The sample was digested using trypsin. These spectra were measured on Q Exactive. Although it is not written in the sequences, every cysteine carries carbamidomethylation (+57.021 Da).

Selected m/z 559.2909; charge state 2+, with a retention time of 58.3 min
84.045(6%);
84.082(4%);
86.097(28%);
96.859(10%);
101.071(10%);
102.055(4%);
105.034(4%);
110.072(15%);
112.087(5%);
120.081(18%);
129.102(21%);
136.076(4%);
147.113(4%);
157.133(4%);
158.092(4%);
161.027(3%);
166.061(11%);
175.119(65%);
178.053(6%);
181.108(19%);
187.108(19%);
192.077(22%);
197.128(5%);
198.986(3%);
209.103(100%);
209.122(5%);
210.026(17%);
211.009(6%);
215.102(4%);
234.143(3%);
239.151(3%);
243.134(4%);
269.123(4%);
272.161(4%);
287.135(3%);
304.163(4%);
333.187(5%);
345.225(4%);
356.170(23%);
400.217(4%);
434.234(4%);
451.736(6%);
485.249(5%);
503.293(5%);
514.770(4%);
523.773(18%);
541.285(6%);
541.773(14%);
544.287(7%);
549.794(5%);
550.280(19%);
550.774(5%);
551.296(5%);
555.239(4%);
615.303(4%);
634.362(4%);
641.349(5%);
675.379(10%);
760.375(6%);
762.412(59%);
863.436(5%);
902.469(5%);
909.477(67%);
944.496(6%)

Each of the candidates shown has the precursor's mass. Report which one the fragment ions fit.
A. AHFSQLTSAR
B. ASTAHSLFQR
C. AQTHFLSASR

It's A: AHFSQLTSAR. Ion matches (b and y): 9 for A, 2 for B and 3 for C.

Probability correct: 99%
Fragment matches:
y1	175.119
y3	333.187
y4	434.234
y6	675.379
y7	762.412
y8	909.477
y9++	523.773
b2	209.103
b3	356.170
y1-NH3	158.092
y9-H2O++	514.770
a2	181.108
parent-H2O++	550.280
parent-NH3++	550.774
Q-NH3 immonium	84.045
L/I immonium	86.097
Q immonium	101.071
H immonium	110.072
R-NH3 immonium	112.087
F immonium	120.081